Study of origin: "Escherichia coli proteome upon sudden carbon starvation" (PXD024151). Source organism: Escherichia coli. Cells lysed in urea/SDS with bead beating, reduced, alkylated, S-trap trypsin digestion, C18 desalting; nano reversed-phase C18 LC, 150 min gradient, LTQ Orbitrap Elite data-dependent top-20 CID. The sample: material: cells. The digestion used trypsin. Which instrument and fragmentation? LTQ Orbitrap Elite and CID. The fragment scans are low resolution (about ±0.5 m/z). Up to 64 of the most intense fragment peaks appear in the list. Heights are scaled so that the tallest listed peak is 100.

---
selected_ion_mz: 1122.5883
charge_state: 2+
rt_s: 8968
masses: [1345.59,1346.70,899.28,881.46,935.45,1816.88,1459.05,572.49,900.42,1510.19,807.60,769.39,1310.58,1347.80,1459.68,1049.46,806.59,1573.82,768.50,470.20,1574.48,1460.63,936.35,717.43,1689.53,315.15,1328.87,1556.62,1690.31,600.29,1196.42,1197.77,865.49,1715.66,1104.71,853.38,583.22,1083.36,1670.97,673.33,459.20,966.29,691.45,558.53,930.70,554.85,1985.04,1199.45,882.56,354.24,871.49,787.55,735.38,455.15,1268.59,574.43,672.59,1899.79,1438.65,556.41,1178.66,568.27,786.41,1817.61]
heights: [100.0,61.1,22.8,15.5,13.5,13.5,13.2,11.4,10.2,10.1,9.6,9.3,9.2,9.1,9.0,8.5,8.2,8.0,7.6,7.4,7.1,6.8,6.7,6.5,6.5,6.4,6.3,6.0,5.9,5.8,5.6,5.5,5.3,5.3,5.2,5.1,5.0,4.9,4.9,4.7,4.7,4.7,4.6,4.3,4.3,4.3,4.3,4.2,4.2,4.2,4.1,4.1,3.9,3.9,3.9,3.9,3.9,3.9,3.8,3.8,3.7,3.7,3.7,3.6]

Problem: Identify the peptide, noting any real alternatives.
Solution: {"IWQQDDLPAELEAYINVVK": "99%"}

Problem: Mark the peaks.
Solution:
ion	m/z
y4	459.20
y5	572.49
y6	735.38
y7	806.59
y8	935.45
y12	1345.59
y12++	673.33
y13	1459.05
y14	1573.82
y14++	787.55
y16	1816.88
b4	556.41
b6	786.41
b7	899.28
b10	1196.42
b12	1438.65
b16	1899.79
y6-H2O	717.43
y15-H2O	1670.97
b6-H2O	768.50
b6-NH3	769.39
b7-H2O	881.46
b9-H2O	1049.46
b10-H2O	1178.66
a7	871.49
b7 M+1	900.42
y8 M+1	936.35
y12 M+1	1346.70

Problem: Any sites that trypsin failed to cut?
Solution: Count: 0.

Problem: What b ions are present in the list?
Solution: b4, b6, b7, b10, b12 and b16.